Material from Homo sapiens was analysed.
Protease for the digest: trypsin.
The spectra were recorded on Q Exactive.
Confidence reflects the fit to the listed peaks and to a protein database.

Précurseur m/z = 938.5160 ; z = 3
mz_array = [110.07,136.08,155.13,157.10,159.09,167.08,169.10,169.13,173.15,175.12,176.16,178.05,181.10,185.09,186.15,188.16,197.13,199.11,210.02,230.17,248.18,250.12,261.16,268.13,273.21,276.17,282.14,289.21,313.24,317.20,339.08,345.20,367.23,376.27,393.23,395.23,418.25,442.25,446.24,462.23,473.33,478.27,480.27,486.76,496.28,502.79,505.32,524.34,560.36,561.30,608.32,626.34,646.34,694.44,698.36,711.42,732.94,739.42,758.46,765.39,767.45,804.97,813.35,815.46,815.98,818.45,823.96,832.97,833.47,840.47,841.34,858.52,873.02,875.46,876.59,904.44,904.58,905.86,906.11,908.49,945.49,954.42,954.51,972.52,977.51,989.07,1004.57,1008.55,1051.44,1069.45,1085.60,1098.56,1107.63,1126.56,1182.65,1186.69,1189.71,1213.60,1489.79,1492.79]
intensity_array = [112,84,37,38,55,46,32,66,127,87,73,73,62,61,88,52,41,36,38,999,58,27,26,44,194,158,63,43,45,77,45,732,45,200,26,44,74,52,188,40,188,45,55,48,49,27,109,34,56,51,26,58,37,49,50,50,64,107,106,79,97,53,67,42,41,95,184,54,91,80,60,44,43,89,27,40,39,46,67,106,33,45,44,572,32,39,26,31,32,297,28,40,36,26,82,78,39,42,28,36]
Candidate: (+229.16)-DPPSITPAVK(+229.16)S(+79.97)PLPGPSEEK(+229.16) - high
Chemical formula: C115[13C]12H209N25[15N]3O40P
Precursor error: +1.1 ppm
Backbone bonds with an ion: 14 of 19
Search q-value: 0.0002
Neutral mass: 2812.526 Da
Residues the ladder does not order: P3-S4, P7-A8, G15-E18
Identified fragments: 376.27 (y1) | 505.32 (y2) | 875.46 (y6) | 972.52 (y7) | 486.76 (y7²⁺) | 1085.60 (y8) | 1182.65 (y9) | 345.20 (b1) | 442.25 (b2) | 626.34 (b4) | 739.42 (b5) | 840.47 (b6) | 1008.55 (b8) | 1107.63 (b9) | 732.94 (b10²⁺) | 954.51 (y7-H2O) | 804.97 (y11-H3PO4²⁺) | 989.07 (y15-H3PO4²⁺) | 608.32 (b4-H2O) | 767.45 (b11-H3PO4²⁺) | 815.98 (b12-H3PO4²⁺) | 317.20 (a1) | 711.42 (a5) | 905.86 (precursor-H3PO4³⁺) | 282.14 (int(PPS)) | 395.23 (int(PPSI)) | 496.28 (int(PPSIT)) | 230.17 (intact tag)